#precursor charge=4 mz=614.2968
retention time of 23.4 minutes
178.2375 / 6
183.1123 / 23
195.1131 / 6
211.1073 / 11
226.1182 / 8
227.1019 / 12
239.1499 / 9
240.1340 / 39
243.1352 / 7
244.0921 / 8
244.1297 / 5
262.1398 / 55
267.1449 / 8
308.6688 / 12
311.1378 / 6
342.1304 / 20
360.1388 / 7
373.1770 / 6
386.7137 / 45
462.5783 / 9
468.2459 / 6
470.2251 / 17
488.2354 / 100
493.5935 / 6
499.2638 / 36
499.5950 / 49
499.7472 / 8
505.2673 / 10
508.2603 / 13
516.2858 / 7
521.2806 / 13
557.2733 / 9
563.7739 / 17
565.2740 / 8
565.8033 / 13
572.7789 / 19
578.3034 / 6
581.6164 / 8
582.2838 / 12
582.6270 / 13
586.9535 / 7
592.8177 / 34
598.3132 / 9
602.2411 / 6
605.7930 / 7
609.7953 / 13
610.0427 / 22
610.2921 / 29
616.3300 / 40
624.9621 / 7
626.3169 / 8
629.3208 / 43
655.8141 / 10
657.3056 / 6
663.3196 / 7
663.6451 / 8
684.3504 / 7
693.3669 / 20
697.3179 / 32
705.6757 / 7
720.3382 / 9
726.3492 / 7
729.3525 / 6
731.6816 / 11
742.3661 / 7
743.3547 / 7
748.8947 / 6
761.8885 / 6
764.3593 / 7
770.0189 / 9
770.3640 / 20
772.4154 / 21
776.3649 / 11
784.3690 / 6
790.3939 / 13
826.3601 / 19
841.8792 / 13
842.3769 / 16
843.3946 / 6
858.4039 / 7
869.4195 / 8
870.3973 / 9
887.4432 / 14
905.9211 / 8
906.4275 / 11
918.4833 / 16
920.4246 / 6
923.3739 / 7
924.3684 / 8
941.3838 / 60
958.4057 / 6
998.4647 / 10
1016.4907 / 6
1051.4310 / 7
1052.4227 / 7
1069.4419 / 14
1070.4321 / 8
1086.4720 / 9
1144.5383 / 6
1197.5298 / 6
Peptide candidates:
1) [-17.0265]-QVEKNDEDQKIEQDGVKPEDK (confident, 99%)
Formula: C102H164N28O42
Monoisotopic mass: 2453.1558 Da
Mass error: +0.9 ppm
Share of listed intensity explained: 64%
Bond coverage: 18 of 20
Neutral mass: 2453.158 Da
Order not shown by the fragments: Q1-V2, P18-E19
Ion assignments: y4 488.2354; b8 941.3838; y2 262.1398; y7^2 386.7137; y11^2 629.3208; y5 616.3300; b6 697.3179; parent-NH3^4 13C 610.2921; a2 183.1123; parent-NH3^4 610.0427; y7 772.4154; int(PED) 342.1304; y12^2 693.3669; y10^2 572.7789; b7 826.3601; y4-H2O 470.2251; y10-H2O^2 563.7739; b14^2 13C 842.3769; b9 1069.4419; y8 887.4432; y9^2 508.2603; parent-H2O^4 609.7953; b14^2 841.8792; b5 582.2838; int(PE) 227.1019; y5^2 308.6688; b19^3 731.6816; b2 211.1073; b11^2 655.8141; y13^3 505.2673; y9-NH3 998.4647; b12^2 720.3382; b15^2 870.3973; y5-H2O 598.3132; b20^3 770.0189; y12^3 462.5783; y9-NH3^2 499.7472; int(DQ) 244.0921; b8-NH3 924.3684; b9-NH3 1052.4227; int(IE) 243.1352; y18^3 705.6757; b8-H2O 923.3739; y16^3 624.9621; b9-H2O 1051.4310; y10 1144.5383; b10 1197.5298; y13-NH3^2 748.8947; b13^2 784.3690; y3-H2O 373.1770; b4 468.2459; y2-H2O 244.1297

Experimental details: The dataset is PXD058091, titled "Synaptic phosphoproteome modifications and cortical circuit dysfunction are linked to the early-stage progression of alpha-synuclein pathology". Species sampled: Mus musculus. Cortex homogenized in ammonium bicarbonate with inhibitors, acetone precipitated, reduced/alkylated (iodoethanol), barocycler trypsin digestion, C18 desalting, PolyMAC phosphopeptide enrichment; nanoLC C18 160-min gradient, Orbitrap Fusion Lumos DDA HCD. Conditions of this sample: strain: C57; material: sensorimotor cortex homogenate; treatment: alpha-synuclein preformed fibrils; time: 3 months post-injection; extract: phosphopeptide enrichment (PolyMAC). Proteins were subjected to digestion with trypsin. The instrument was Orbitrap Fusion Lumos, and the fragmentation method was HCD.